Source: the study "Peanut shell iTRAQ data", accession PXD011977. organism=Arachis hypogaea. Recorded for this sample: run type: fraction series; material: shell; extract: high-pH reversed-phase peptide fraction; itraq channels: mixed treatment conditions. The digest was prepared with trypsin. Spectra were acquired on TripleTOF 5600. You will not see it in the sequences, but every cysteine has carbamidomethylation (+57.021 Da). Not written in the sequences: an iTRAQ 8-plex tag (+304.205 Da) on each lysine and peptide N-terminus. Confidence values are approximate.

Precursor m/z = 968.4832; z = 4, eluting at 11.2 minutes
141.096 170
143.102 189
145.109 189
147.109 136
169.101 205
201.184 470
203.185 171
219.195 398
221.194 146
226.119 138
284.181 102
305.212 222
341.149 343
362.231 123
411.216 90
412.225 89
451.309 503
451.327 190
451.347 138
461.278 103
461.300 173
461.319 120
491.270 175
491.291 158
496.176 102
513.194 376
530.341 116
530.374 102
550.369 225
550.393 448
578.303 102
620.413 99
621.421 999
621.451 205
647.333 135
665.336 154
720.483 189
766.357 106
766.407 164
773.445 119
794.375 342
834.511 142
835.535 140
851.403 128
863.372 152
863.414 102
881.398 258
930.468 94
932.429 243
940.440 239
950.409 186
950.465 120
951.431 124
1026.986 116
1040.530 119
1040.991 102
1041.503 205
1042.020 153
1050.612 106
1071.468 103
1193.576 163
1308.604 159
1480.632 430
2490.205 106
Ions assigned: 305.212 whole tag, 362.231 b1, 451.327 y1, 491.270 b2, 513.194 internal PQDGD, 550.393 y2, 578.303 b3, 621.421 y3, 647.333 b4-H2O, 665.336 b4, 720.483 y4, 794.375 b5, 863.414 b6-H2O, 881.398 b6, 1040.991 b15++, 1050.612 y7, 1193.576 b9, 1308.604 b10, 1480.632 b12
Assignment: GESSESSPQDGDAPKPAIEEGGSSENVAVK (confidence 0.90)
Chemical formula: C141[13C]21H264N43[15N]3O62; Calculated monoisotopic mass: 3869.9535 Da; Share of listed intensity explained: 38%; Protein match: Cytochrome b5 heme-binding domain-containing protein (Ahy_B05g074016, A0A444YXP0); Residues the ladder does not order: S7-Q9, G11-D12, A13-K15, P16-S23, S24-N26